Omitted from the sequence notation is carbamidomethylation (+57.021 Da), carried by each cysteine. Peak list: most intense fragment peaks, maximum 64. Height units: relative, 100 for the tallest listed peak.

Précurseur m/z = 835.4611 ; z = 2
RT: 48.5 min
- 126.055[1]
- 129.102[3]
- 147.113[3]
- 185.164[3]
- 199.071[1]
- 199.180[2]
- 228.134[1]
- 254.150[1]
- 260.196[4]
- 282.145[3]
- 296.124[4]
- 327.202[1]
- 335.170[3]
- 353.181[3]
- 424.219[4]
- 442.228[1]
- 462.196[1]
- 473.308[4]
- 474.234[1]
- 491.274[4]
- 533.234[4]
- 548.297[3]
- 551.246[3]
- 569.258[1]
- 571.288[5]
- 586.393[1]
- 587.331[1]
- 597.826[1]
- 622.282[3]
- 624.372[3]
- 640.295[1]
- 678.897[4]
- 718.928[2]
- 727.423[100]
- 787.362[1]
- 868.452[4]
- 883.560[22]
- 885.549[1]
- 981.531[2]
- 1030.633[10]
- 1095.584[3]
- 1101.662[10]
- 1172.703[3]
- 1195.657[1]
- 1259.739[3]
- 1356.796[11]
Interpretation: ESPPSAAFPTVINVLK
ID confidence: 0.99
Not ruled out: none close
Elemental formula: C77H124N18O23; Calculated monoisotopic mass: 1668.9087 Da; Intensity explained: 85%; Backbone bonds with an ion: 11 of 15; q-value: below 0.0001; Source protein: Uncharacterized protein (NEZAVI_LOCUS11039, A0A9P0MP64); Taxon: Nezara viridula; Residues the ladder does not order: E1-S2, P9-V11, N13-V14
Marked peaks: 727.423 -> y14++, 883.560 -> y8, 1356.796 -> y13, 1101.662 -> y10, 1030.633 -> y9, 571.288 -> internal PPSAAF, 473.308 -> y4, 678.897 -> y13++, 296.124 -> b3-H2O, 424.219 -> internal PPSAA, 260.196 -> y2, 282.145 -> internal SPP, 622.282 -> b7-H2O, 1172.703 -> y11, 1259.739 -> y12, 551.246 -> b6-H2O, 129.102 -> y1-H2O, 624.372 -> internal PTVINV, 147.113 -> y1, 353.181 -> internal PPSA, 640.295 -> b7, 787.362 -> b8, 586.393 -> y5, 199.071 -> b2-H2O, 474.234 -> internal PSAAF, 228.134 -> internal IN, 327.202 -> internal VIN, 569.258 -> b6

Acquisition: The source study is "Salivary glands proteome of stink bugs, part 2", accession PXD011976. The material is from Nezara viridula. Conditions of this sample: material: salivary glands; sex and stage: mature female; extract: soluble protein extract, trypsin digest. Protein cleavage by trypsin. The peptides were measured on Q Exactive Plus.